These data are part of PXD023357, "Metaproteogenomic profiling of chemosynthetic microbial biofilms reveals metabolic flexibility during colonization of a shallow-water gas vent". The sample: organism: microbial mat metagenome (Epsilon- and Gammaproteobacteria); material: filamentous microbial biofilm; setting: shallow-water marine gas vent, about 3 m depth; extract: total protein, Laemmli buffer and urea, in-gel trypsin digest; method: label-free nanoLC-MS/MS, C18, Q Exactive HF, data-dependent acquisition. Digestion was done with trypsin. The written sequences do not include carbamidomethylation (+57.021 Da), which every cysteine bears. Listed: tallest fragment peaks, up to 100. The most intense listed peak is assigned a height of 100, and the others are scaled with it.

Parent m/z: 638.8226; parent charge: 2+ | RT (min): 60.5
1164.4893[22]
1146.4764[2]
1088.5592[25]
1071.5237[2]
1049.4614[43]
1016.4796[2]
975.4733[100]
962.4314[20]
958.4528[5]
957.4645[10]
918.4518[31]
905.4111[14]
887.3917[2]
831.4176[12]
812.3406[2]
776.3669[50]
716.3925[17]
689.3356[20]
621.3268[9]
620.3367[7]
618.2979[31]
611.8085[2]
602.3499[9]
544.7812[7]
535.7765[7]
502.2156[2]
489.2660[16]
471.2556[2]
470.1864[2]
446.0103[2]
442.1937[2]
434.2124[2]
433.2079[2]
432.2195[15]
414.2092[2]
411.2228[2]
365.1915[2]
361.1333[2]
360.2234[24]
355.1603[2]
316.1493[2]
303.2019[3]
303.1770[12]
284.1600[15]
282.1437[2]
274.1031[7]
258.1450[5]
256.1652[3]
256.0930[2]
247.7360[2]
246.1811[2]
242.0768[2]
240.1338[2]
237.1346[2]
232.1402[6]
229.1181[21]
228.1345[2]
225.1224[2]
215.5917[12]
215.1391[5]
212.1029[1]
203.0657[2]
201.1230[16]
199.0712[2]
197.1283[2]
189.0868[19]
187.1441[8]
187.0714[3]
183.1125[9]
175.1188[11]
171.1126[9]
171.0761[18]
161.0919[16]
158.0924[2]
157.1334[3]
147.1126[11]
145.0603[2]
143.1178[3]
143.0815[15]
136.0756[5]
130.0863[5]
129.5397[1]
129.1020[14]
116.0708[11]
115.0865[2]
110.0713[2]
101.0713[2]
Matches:
1. STLGSDNLEGGVK (99%)
PTMs: none | Elemental formula: C52H89N15O22 | Monoisotopic mass: 1275.6307 Da | Precursor mass error: -0.0 ppm | Matched intensity: 50% | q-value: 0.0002 | Residues whose order the peaks leave open: S1-T2
Annotation:
129.10,y1-18
130.09,y1-17
143.12,internal LG-28
145.06,internal GS
147.11,y1
161.09,a2
171.08,b2-18
171.11,internal LG
187.07,internal EG
187.14,internal TL-28
189.09,b2
197.13,internal TL-18
203.07,internal SD
215.14,internal TL
228.13,internal NL
240.13,internal LGS-18
246.18,y2
258.15,internal LGS
284.16,b3-18
303.20,y3
360.22,y4
471.26,y5-18
489.27,y5
535.78,y11-18(2+)
544.78,y11(2+)
602.35,y6
716.39,y7
831.42,y8
918.45,y9
957.46,y10-18
958.45,y10-17
975.47,y10
1071.52,y11-17
1088.56,y11